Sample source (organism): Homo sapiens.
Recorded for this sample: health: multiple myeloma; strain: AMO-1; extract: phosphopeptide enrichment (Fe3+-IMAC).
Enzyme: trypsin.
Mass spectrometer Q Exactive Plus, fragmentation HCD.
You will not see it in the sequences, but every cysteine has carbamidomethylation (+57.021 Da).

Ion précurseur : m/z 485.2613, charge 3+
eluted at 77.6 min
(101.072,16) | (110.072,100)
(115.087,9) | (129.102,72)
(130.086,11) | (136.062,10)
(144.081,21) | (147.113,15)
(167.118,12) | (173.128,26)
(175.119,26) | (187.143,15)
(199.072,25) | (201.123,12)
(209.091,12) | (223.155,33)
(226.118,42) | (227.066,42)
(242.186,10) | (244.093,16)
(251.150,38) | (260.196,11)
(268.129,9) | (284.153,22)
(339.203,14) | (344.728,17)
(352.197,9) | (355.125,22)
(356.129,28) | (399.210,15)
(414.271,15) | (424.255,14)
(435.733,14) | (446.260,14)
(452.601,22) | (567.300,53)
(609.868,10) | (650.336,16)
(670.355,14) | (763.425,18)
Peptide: HLTIKLT(+79.97)PAHSR (firm, 99%)
Chemical formula: C61H105N20O19P
Calculated mass: 1452.7602 Da
Share of listed intensity explained: 45%
Cleavages seen: 5 of 11
Protein match: Formin-like protein 1 (FMNL1, O95466)
Protein positions: 201-212
Observed mass: 1452.762 Da
Residues the ladder does not order: H1-L2, I4-T7, P8-A9, H10-S11
Assigned peaks: y1 +R = 175.119, y3 +HS = 399.210, y5 +PA = 567.300, y5²⁺ = 284.153, b2 +HL = 251.150, b3 +T = 352.197, y6-H3PO4 = 650.336, y7-H3PO4 = 763.425, y8-H3PO4²⁺ = 446.260, y11-H3PO4²⁺ = 609.868, b6-H2O²⁺ = 344.728, a2 = 223.155, parent-H3PO4³⁺ = 452.601, int IK = 242.186, immonium H = 110.072